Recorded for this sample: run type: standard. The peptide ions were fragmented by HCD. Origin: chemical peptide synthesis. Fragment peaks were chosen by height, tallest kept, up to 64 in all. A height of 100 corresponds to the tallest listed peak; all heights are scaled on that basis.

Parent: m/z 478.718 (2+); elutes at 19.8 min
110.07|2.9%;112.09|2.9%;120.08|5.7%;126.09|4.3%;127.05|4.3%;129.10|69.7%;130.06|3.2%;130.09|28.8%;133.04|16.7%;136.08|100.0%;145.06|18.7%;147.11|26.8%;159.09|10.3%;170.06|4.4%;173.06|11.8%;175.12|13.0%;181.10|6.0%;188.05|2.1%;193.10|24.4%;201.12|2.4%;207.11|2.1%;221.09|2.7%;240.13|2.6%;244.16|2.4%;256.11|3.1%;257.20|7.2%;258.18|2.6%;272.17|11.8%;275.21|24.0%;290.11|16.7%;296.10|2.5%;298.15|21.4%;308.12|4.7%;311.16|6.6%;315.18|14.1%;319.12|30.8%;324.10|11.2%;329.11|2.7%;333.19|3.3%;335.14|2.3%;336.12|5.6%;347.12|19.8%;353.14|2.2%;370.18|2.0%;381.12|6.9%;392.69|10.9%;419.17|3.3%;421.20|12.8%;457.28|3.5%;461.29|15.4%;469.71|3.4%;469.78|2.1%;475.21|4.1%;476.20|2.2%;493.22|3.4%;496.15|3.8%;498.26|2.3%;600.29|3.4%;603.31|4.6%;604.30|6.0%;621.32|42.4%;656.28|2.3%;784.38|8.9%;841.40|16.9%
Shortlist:
1. DGYC(cam)WKK (very high, 99%)
Mods: carbamidomethylation on C4
Molecular formula: C43H61N11O12S
Theoretical neutral mass: 955.4222 Da
Backbone bonds with an ion: 6 of 6
Order not shown by the fragments: none
Marked peaks: y1 (147.11), y2 (275.21), y3 (461.29), y4 (621.32), y4++ (311.16), y5 (784.38), y5++ (392.69), y6 (841.40), y6++ (421.20), b2 (173.06), b3 (336.12), b4 (496.15), y1-H2O (129.10), y1-NH3 (130.09), y2-H2O (257.20), y2-NH3 (258.18), y4-H2O (603.31), y4-NH3 (604.30), a2 (145.06), a3 (308.12), p-H2O++ (469.71), int GY-CO (193.10), int GY (221.09), int YC(cam)-CO (296.10), int WK (315.18), int C(cam)W-CO (319.12), int YC(cam) (324.10), int C(cam)W (347.12), int GYC(cam) (381.12), int C(cam)WK (475.21), C(cam) immonium (133.04), Y immonium (136.08), W immonium (159.09)